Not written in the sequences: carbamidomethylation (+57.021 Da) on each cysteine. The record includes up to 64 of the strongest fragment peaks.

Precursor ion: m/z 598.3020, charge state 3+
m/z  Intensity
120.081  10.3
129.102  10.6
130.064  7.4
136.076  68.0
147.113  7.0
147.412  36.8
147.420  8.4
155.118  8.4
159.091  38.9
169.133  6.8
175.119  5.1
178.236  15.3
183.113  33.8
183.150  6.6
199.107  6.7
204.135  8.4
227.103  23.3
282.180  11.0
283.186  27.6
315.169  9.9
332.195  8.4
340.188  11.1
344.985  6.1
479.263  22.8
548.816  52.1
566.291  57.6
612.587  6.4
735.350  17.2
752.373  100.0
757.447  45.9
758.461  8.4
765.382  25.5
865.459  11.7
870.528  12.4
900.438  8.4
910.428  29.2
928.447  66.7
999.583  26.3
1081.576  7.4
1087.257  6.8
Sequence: SKIDTGYYIWSFQGK
Match probability: 0.99
Modifications: none
Molecular formula: C85H121N19O24
Calculated monoisotopic mass: 1791.8832 Da
Error: +0.5 ppm
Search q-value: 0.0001
Annotated peaks:
120.08 Imm-F
129.10 y1-H2O+
136.08 Imm-Y
147.11 y1+
159.09 Imm-W
199.11 b2-NH3+
204.14 y2+
315.17 y3-NH3+
332.20 y3+
479.26 y4+
566.29 y5+
735.35 y6-NH3+
752.37 y6+
765.38 b7+
865.46 y7+
910.43 b8-H2O+
928.45 b8+

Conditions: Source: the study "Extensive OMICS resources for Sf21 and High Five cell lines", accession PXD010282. Species listed for the study: Spodoptera frugiperda and Trichoplusia ni. Digestion was done with trypsin. These are deconvoluted peaks, so an ion of higher charge, the precursor included, can appear at its 1+ m/z.